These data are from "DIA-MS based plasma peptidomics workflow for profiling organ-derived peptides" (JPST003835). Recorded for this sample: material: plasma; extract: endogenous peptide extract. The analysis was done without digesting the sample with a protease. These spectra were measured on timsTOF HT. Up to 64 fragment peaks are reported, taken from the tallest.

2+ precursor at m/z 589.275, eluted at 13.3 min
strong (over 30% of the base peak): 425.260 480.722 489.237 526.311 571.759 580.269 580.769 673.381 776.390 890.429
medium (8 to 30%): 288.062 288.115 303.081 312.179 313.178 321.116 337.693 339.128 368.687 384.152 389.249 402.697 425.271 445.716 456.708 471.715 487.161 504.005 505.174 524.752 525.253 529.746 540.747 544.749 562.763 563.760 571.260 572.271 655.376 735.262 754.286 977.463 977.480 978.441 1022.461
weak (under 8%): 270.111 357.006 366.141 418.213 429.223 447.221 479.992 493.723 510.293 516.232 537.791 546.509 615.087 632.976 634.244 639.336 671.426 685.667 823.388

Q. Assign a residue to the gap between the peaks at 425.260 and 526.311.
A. The spacing of 101.051 matches threonine (T), whose residue mass is 101.048.

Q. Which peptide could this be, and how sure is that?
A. EASNCFTIRH (near certain)

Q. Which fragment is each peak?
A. {"270.111": "b3-H2O", "288.115": "b3", "312.179": "y2", "384.152": "b4-H2O", "425.260": "y3", "445.716": "y7(2+)", "480.722": "y8-NH3(2+)", "487.161": "b5-H2O", "489.237": "y8(2+)", "505.174": "b5", "516.232": "y9-NH3(2+)", "524.752": "y9(2+)", "526.311": "y4", "580.269": "precursor-H2O(2+)", "580.769": "precursor-NH3(2+)", "655.376": "y5-H2O", "673.381": "y5", "776.390": "y6", "890.429": "y7", "977.463": "y8", "1022.461": "b9"}